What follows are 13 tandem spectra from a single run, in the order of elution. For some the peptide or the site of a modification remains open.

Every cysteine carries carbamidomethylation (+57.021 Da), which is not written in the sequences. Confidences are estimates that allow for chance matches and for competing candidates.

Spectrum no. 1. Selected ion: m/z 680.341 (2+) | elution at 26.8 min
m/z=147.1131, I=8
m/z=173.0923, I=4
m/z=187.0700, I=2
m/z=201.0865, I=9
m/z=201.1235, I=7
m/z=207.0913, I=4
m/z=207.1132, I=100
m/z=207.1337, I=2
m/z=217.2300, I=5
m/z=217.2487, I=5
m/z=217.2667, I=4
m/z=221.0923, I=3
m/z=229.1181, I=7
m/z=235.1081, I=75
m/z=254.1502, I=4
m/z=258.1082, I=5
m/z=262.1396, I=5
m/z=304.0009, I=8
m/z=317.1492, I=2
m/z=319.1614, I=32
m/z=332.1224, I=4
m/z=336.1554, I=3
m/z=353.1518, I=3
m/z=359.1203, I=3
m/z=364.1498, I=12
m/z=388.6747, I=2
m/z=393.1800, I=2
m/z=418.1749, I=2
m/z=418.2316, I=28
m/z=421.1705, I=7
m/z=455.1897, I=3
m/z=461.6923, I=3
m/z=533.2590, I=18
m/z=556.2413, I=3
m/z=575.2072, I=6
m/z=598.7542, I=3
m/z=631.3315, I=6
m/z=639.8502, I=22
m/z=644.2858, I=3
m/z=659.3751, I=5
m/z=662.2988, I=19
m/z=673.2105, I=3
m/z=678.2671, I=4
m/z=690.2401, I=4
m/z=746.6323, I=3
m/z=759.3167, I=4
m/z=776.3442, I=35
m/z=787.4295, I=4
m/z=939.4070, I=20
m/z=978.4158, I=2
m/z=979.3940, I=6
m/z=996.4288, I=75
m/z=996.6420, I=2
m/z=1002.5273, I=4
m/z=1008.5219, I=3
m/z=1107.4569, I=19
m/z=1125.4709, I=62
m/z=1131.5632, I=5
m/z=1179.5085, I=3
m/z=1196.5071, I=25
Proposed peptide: VEESQQAQEALK 0.50
Precursor neutral mass: 1358.667 Da
Peaks accounted for: 147.11 y(1) | 659.38 y(6) | 787.43 y(7) | 1002.53 y(9) | 1131.56 y(10) | 229.12 b(2) | 201.12 a(2)

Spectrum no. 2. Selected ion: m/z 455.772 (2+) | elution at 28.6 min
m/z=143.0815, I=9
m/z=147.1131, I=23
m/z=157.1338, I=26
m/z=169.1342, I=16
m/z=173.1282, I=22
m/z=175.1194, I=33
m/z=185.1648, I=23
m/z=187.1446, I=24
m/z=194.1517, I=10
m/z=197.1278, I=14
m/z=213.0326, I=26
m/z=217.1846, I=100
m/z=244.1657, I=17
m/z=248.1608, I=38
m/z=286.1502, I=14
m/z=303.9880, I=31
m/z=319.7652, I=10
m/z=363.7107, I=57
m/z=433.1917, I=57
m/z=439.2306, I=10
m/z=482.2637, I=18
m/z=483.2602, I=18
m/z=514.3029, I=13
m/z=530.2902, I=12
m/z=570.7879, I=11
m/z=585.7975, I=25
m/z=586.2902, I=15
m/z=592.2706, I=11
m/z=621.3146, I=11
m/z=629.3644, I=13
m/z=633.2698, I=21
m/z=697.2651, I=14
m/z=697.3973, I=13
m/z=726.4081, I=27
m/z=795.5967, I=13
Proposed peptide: AIPVNTAPK 0.85
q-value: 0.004
Precursor neutral mass: 909.529 Da
Peaks accounted for: 147.11 y(1) | 244.17 y(2) | 530.29 y(5) | 629.36 y(6) | 726.41 y(7) | 363.71 y(7)^2+ | 157.13 a(2)

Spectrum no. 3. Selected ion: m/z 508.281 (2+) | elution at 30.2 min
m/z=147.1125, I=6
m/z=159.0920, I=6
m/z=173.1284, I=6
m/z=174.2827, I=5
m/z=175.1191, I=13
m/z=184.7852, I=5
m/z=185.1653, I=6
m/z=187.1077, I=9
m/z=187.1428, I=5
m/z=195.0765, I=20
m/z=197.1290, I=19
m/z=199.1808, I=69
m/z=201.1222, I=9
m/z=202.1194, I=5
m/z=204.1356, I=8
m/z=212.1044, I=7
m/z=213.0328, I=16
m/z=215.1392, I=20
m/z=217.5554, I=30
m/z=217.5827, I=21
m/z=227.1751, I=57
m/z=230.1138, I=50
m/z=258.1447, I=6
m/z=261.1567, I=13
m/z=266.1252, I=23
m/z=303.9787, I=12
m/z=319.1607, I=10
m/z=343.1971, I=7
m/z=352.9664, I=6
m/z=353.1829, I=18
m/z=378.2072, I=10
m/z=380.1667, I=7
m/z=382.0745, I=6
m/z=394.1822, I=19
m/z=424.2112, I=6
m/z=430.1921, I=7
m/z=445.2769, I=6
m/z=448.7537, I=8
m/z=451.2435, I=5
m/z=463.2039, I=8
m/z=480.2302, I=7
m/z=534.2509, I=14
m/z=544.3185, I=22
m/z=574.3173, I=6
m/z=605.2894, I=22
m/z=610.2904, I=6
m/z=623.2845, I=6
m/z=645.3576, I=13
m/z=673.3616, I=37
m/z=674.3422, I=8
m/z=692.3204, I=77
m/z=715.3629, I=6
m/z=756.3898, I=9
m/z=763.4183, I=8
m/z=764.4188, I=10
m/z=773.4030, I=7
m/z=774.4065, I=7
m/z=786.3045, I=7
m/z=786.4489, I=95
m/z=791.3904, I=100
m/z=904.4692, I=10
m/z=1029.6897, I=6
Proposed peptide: TQLEQQLR 0.60
Precursor neutral mass: 1014.547 Da
Peaks accounted for: 175.12 y(1) | 544.32 y(4) | 673.36 y(5) | 786.45 y(6) | 230.11 b(2) | 343.20 b(3) | 448.75 y(7)-H2O^2+ | 212.10 b(2)-H2O | 202.12 a(2)

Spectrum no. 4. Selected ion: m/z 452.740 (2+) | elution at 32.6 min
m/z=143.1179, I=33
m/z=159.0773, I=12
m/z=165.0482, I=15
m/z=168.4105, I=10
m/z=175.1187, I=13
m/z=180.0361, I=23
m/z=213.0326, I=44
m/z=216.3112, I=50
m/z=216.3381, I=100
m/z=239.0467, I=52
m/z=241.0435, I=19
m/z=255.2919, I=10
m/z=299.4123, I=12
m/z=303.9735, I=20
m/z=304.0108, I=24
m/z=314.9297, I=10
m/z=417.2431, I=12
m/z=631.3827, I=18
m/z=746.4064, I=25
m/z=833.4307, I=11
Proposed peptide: ASDTLLER 0.95
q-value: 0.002
Precursor neutral mass: 903.465 Da
Peaks accounted for: 175.12 y(1) | 417.24 y(3) | 631.38 y(5) | 746.41 y(6) | 833.43 y(7) | 159.08 b(2)

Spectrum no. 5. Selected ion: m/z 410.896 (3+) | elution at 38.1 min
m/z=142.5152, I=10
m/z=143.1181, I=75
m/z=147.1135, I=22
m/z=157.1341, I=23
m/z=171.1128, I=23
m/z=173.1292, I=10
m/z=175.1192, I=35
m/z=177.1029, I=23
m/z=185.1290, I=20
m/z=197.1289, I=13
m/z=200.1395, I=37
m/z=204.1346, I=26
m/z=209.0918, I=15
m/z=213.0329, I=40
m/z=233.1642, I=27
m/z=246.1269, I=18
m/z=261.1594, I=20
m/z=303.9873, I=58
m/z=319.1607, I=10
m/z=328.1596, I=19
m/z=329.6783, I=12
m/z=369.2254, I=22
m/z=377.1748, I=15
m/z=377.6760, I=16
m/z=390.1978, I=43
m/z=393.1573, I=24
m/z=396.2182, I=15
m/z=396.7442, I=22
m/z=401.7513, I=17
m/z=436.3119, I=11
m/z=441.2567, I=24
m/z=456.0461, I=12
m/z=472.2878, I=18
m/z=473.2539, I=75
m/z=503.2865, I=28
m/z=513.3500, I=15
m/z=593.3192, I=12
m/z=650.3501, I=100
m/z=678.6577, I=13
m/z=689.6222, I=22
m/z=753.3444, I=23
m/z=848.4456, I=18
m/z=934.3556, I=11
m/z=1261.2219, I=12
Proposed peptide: LATPGMM[+15.9949]IRPK 0.55; LATPGM[+15.9949]MIRPK 0.25
Precursor neutral mass: 1229.666 Da
Peaks accounted for for the leading candidate: 147.11 y(1) | 513.35 y(4) | 396.22 y(6)^2+ | 848.45 y(7) | 473.25 y(8)^2+ | 185.13 b(2) | 441.26 y(8)-CH4SO^2+ | 157.13 a(2)

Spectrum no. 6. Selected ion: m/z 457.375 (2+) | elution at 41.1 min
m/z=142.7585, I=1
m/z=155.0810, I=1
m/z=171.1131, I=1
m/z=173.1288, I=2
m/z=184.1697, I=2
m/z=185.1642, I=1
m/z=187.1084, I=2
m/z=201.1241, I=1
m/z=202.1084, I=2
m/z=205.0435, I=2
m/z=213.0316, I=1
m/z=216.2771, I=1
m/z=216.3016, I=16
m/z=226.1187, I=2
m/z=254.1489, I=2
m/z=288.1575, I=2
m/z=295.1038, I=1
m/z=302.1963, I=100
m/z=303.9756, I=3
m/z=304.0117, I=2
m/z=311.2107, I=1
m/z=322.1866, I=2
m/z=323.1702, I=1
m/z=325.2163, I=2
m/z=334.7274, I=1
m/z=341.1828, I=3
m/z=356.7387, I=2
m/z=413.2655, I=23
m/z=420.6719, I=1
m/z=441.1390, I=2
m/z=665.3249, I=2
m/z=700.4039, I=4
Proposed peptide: not identified
Precursor neutral mass: 912.735 Da

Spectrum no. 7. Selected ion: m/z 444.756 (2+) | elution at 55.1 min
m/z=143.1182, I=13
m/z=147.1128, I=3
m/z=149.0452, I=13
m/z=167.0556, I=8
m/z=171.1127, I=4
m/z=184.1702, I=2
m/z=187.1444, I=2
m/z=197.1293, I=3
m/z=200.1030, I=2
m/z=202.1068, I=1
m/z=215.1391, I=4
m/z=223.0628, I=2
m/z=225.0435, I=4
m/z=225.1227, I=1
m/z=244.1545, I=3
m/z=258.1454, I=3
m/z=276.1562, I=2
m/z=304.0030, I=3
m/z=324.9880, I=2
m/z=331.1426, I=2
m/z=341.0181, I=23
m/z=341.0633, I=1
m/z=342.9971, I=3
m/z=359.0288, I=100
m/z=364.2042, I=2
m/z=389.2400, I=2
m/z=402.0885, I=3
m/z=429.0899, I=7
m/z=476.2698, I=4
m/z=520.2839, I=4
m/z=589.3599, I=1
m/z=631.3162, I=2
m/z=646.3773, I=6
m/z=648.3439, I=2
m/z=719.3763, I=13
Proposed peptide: ELGLSLEK 0.90
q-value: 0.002
Precursor neutral mass: 887.497 Da
Peaks accounted for: 147.11 y(1) | 276.16 y(2) | 389.24 y(3) | 476.27 y(4) | 589.36 y(5) | 646.38 y(6) | 258.15 y(2)-H2O | 225.12 b(2)-H2O | 215.14 a(2)

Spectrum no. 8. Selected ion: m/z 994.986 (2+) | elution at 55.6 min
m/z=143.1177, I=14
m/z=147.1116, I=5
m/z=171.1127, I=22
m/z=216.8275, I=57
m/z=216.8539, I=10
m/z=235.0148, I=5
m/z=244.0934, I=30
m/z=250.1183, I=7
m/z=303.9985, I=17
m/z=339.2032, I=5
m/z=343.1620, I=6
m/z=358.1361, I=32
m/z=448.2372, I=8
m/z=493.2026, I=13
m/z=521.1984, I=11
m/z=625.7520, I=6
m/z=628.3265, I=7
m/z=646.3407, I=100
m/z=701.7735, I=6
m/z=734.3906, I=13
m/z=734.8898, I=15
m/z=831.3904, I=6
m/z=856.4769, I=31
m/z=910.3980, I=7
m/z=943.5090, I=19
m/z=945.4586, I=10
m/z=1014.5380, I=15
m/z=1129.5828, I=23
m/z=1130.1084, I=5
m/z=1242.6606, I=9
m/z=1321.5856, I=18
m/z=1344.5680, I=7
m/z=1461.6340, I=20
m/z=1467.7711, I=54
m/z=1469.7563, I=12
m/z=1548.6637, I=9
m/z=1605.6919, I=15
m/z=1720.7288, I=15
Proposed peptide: unidentified
Precursor neutral mass: 1987.957 Da

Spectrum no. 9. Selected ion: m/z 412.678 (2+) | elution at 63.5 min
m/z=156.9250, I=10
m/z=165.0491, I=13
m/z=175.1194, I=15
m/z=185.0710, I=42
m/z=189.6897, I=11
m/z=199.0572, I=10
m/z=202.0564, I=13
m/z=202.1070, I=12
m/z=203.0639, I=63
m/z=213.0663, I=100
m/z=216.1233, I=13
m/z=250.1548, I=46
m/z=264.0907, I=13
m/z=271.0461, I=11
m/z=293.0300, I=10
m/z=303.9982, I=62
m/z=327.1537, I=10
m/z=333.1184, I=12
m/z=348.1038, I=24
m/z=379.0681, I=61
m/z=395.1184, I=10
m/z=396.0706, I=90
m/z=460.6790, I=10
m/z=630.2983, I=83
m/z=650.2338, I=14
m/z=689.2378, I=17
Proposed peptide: not identified
Precursor neutral mass: 823.341 Da

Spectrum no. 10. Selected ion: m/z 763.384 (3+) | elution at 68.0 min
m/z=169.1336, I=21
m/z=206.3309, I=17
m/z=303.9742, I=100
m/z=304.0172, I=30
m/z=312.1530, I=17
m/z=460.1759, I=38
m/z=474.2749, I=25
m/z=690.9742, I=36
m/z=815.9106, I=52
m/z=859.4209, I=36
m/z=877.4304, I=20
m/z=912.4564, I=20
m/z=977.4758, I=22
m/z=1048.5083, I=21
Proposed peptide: ISEGALSPDGTVLATASHDGYVK 0.60
Precursor neutral mass: 2287.130 Da
Peaks accounted for: 977.48 y(9) | 1048.51 y(10) | 815.91 y(16)^2+ | 859.42 y(17)^2+ | 312.15 b(3)-H2O

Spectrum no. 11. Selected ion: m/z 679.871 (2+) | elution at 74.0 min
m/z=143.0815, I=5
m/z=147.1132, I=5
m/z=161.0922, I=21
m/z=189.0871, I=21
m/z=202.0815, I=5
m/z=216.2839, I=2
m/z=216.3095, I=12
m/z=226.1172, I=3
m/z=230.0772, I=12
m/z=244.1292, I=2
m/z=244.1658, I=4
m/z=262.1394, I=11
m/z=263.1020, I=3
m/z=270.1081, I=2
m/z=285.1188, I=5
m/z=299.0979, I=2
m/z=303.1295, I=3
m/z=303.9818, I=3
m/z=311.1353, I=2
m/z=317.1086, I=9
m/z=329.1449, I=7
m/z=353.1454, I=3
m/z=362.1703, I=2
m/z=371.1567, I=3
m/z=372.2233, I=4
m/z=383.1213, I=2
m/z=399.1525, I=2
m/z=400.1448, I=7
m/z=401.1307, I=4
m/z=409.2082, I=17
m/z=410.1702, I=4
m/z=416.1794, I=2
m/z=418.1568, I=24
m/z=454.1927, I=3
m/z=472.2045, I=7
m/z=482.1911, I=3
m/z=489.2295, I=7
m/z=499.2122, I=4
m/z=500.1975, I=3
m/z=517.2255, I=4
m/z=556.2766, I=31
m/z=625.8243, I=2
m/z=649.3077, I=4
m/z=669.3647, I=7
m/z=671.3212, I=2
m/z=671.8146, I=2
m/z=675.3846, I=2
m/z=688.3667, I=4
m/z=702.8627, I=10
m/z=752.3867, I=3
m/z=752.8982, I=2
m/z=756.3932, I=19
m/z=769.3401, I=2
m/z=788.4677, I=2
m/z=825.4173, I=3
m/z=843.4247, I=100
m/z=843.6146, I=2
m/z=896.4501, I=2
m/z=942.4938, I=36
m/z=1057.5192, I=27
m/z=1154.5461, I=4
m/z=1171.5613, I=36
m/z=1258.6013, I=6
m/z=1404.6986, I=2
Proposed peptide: unidentified
Precursor neutral mass: 1357.727 Da
Several fragments fit a peptide of similar m/z: TSNDVSSIFFDK (2+, m/z 680.32): 147.11 y(1) | 189.09 b(2) | 262.14 y(2) | 303.13 b(3) | 409.21 y(3) | 418.16 b(4) | 517.23 b(5) | 556.28 y(4) | 669.36 y(5) | 756.39 y(6) | 843.42 y(7) | 942.49 y(8) | 1057.52 y(9) | 1171.56 y(10) | 1258.60 y(11)

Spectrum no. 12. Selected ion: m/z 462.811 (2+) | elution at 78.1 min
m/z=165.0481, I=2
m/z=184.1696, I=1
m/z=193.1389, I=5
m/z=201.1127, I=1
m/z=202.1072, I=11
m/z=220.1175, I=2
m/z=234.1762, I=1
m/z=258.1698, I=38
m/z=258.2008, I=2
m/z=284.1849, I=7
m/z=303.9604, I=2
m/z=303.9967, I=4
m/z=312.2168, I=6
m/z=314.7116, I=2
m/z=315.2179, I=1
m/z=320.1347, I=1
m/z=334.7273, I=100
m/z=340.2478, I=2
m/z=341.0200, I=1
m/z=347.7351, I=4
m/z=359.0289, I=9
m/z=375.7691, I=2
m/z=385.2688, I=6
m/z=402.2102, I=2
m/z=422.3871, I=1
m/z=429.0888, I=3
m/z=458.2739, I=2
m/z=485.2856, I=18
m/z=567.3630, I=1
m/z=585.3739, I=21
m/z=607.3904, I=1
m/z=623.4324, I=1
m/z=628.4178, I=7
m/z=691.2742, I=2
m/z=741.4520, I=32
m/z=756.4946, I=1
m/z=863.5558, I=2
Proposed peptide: no reliable match
Precursor neutral mass: 923.607 Da

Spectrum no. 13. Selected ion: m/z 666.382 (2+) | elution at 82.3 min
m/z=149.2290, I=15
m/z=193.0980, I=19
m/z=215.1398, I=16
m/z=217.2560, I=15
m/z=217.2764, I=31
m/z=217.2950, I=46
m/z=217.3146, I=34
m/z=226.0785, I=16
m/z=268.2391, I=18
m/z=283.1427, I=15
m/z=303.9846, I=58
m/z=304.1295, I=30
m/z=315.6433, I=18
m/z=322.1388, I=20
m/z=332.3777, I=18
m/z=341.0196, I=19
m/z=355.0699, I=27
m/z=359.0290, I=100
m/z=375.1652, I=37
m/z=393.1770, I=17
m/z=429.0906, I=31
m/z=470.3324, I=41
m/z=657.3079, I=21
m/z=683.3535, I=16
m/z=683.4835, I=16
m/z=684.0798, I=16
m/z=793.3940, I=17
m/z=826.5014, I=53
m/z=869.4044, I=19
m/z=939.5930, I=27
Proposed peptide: GYTAIGEGLPIIK 0.90
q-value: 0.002
Precursor neutral mass: 1330.749 Da
Peaks accounted for: 470.33 y(4) | 826.50 y(8) | 939.59 y(9) | 322.14 b(3) | 393.18 b(4) | 304.13 b(3)-H2O | 375.17 b(4)-H2O | 193.10 a(2)

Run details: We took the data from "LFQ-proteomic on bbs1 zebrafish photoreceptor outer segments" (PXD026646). Source species: Danio rerio. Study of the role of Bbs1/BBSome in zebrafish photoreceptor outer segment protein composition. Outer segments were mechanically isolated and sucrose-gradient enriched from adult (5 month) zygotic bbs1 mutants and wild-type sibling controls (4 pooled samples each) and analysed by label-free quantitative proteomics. The sample: material: photoreceptor outer segments (retina); genotype: bbs1 knockout; time: adult, 5 months; extract: sucrose gradient enriched outer segments. Peptides were generated by digestion with trypsin. For these measurements the instrument was Q Exactive HF and fragmentation was done by HCD.